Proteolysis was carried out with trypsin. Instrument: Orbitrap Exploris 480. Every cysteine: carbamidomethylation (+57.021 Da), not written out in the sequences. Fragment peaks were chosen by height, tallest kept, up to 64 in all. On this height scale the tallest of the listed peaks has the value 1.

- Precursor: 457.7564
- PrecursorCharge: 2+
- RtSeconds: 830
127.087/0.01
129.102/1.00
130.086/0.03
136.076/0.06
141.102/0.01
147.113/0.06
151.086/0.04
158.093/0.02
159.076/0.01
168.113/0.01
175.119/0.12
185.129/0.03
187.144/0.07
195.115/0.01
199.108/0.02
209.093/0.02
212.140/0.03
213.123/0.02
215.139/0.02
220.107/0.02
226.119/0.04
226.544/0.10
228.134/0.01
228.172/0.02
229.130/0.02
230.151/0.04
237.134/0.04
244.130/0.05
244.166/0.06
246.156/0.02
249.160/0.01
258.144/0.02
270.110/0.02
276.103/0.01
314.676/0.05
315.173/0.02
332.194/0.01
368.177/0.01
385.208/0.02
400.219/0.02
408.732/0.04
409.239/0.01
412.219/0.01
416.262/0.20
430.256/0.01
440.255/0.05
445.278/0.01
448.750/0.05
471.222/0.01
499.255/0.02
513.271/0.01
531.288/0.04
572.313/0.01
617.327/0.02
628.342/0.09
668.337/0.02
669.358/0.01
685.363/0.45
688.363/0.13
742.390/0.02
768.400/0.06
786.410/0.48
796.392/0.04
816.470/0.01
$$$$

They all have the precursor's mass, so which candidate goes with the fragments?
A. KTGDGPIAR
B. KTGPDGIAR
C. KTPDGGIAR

The answer is B. Matched b and y fragment ions: 8 for A, 11 for B and 8 for C.

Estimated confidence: firm
Fragment assignments:
- y1, 175.119
- y2, 246.156
- y4, 416.262
- y5, 531.288
- y6, 628.342
- y6++, 314.676
- y7, 685.363
- y8, 786.410
- b2, 230.151
- b5, 499.255
- b7, 669.358
- y1-NH3, 158.093
- y2-NH3, 229.130
- y7-NH3, 668.337
- y8-H2O, 768.400
- b2-H2O, 212.140
- b2-NH3, 213.123
- prec-H2O++, 448.750
- internal TG, 159.076
- internal IA, 185.129
- internal GPD, 270.110